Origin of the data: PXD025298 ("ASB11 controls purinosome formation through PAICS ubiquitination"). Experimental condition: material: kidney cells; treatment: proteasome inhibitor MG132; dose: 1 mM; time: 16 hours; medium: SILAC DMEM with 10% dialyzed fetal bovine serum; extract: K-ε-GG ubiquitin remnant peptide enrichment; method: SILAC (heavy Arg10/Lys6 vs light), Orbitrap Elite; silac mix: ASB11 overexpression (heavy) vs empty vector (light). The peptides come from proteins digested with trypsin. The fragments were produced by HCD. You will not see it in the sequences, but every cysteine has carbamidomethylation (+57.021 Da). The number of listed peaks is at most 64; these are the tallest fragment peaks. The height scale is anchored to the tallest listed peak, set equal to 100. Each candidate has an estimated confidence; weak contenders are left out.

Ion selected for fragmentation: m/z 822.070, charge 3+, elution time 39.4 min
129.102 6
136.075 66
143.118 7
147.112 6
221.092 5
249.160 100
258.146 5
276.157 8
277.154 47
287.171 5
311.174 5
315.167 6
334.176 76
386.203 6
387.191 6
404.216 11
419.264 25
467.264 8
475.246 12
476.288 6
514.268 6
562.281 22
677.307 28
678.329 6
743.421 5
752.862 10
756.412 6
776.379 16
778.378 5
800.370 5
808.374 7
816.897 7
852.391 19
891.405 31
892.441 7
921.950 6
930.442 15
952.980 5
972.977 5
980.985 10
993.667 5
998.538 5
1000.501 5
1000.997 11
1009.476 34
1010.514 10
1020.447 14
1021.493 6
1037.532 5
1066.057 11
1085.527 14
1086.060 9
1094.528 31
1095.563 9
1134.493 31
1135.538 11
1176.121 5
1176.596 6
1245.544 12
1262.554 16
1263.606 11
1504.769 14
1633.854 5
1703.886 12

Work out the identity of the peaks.
mz,ion
147.11,y1 +K
276.16,y2 +E
404.22,y3 +Q
475.25,y4 +A
562.28,y5 +S
677.31,y6 +D
776.38,y7 +V
891.41,y8 +D
1020.45,y9 +E
1134.49,y10 +N
1262.55,y11 +Q
752.86,y12²⁺ +K[GG]
852.39,y14²⁺ +AQ
930.44,y16²⁺ +GV
980.99,y17²⁺ +T
1009.48,y18²⁺ +G
1094.53,y20²⁺ +GL
277.15,b2 +LY
334.18,b3 +G
129.10,y1-H2O
258.15,y2-H2O
386.20,y3-H2O
387.19,y3-NH3
1245.54,y11-NH3
808.37,y13-NH3²⁺
1085.53,y20-H2O²⁺
743.42,b8-H2O
249.16,a2
221.09,int YG
315.17,int GTGV
136.08,Y immonium

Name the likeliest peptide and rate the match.
LYGLGTGVAQK[GG]QNEDVDSAQEK - 99%